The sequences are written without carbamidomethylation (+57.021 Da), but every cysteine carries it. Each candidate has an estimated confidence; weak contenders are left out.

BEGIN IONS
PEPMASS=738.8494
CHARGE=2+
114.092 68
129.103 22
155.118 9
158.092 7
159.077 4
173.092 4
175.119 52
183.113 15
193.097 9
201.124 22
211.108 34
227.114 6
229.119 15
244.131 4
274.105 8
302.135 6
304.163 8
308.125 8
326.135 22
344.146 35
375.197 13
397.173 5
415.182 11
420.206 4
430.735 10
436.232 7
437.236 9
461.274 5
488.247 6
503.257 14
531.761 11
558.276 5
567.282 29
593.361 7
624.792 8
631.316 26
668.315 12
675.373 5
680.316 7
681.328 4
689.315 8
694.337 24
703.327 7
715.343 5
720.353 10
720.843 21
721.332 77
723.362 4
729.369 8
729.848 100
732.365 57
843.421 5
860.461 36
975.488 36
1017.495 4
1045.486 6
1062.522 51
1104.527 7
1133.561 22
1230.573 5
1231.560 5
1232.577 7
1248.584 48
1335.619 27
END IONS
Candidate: (ac)-VSDASDKTQQAER (prob. 75%)
Labelled peaks:
a1	114.09
y1-NH3	158.09
int. AS	159.08
y1	175.12
a2	201.12
b2-H2O	211.11
b2	229.12
int. DK	244.13
int. SDA	274.11
y2	304.16
b3-H2O	326.14
b3	344.15
y3	375.20
b4-H2O	397.17
b4	415.18
y7^2	430.74
y8^2	488.25
y4	503.26
y9^2	531.76
y10-H2O^2	558.28
y10^2	567.28
y11^2	624.79
y5	631.32
y12^2	668.32
y6-NH3	715.34
parent-H2O^2	729.85
y6	732.37
y7	860.46
y8	975.49
y9-NH3	1045.49
y9	1062.52
y10	1133.56
y11-H2O	1230.57
y11-NH3	1231.56
y11	1248.58
y12	1335.62

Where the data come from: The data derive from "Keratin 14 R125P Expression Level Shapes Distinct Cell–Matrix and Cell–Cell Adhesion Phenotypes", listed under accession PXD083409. This sample is of Homo sapiens origin. Sample conditions: material: integrin adhesion complexes from keratinocytes; time: 72 h culture; extract: DTBP-crosslinked integrin adhesion complex isolation, in-gel trypsin digestion. Protease: trypsin. For these measurements the instrument was Q Exactive HF.